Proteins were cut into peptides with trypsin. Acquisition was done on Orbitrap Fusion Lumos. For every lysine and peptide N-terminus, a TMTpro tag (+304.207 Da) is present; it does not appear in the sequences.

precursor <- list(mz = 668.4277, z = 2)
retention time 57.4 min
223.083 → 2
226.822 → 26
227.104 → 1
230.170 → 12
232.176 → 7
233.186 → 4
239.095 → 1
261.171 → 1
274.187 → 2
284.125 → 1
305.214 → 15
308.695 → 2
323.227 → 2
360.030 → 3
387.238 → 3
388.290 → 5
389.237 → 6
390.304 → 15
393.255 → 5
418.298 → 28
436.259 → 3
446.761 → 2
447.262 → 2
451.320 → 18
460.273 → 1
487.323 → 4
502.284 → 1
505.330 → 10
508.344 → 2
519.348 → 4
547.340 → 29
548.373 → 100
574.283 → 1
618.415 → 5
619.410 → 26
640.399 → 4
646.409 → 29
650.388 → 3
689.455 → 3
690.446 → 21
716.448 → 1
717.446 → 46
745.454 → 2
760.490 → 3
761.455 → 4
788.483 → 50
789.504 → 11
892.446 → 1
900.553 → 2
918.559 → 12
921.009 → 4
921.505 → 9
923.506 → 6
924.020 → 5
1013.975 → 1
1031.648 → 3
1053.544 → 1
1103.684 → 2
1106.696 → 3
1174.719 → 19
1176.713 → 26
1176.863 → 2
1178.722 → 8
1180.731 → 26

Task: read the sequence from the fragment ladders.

The neutral mass of the precursor (m/z 668.4277, 2+) is 1334.841 Da.

Starting from water plus a proton (19.018), the y series reads from the C-terminus:
y1 451.320: +432.302 = K(+304.21)
y2 548.373: +97.053 = P
y3 619.410: +71.037 = A
y4 690.446: +71.036 = A
y6 918.559: +228.113 = a gap (could be D + L/I, or E + V, or M + P, in either order)
Subtract the last y ion from the whole peptide (MH+): 417.29 = L/I with the terminal +304.21

We read the b series from the N-terminus, starting from a proton (1.007):
b1 418.298: +417.291 = L/I with the terminal +304.21
b2 547.340: +129.042 = E
b3 646.409: +99.069 = V
b4 717.446: +71.037 = A
b5 788.483: +71.037 = A
From the last b ion to the whole peptide (MH+, less water): 529.35 = a gap (could be K(+304.21) + P, in either order)

Peptide matched to the spectrum: IEVAAPK, computed mass 1334.842 Da. Note that the steps do not separate L from I.

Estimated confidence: almost certain, 99%
Labelled peaks: y2 = 548.373; b5 = 788.483; b4 = 717.446; b2 = 547.340; b3 = 646.409; b1 = 418.298; y3 = 619.410; y4 = 690.446; y1 = 451.320; tag ion = 305.214; a1 = 390.304; y6 = 918.559; a3 = 618.415; a2 = 519.348; a4 = 689.455; a5 = 760.490; y6-H2O = 900.553